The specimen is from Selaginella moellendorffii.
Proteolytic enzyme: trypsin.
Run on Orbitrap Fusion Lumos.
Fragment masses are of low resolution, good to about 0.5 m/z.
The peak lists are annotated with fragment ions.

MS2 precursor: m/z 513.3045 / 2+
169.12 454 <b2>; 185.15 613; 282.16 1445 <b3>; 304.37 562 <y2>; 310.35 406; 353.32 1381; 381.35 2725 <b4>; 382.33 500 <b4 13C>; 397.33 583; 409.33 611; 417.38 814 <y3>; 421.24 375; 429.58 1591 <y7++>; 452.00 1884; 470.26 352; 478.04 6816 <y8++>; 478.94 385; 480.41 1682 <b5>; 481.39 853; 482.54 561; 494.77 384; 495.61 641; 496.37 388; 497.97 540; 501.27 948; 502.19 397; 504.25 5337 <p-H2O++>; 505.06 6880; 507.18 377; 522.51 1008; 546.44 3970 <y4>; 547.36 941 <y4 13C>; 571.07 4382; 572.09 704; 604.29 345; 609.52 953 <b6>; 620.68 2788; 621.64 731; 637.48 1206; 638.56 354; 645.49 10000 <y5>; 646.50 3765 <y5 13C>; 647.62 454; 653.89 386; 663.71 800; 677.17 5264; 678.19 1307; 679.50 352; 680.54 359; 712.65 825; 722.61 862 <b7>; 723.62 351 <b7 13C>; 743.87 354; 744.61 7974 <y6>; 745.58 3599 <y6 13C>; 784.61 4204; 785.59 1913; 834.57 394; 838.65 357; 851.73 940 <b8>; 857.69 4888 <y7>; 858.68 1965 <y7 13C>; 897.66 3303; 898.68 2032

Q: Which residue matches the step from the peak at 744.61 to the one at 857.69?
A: The peaks are 113.08 apart, matching leucine or isoleucine (L/I) with residue mass 113.08.

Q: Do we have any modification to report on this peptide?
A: No, none to report.

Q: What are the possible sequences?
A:
1) APIVVELER | secure